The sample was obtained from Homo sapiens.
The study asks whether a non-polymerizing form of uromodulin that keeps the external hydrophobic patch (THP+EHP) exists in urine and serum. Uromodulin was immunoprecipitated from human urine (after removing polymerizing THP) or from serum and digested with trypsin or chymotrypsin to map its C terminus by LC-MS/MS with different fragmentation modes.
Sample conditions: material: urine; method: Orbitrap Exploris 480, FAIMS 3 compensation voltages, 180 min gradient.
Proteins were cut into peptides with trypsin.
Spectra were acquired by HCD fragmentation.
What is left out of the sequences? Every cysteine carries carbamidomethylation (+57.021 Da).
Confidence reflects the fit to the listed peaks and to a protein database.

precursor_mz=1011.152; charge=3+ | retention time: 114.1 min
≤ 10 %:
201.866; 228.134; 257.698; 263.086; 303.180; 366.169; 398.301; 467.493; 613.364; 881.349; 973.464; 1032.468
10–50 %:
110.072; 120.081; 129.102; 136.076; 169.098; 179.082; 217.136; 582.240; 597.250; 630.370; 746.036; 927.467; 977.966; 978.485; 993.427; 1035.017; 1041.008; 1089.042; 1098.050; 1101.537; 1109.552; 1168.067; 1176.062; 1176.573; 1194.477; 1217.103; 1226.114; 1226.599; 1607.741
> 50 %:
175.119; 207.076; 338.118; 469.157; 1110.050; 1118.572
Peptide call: [Carbamyl]-YMMIVDPAISSSGPAGSYRPYDEGLRR
Est. probability: 40%
Matched peaks: b2 = 338.118, y21++ = 1118.572, y21-NH3++ = 1110.050, y1 = 175.119, b1 = 207.076, b3 = 469.157, a1 = 179.082, y21-H2O++ = 1109.552, immonium Y = 136.076, y22++ iso1 = 1176.573, y5 = 630.370, y23-NH3++ = 1217.103, y18++ = 977.966, b4 = 582.240, internal PA = 169.098, y22++ = 1176.062, internal MM = 263.086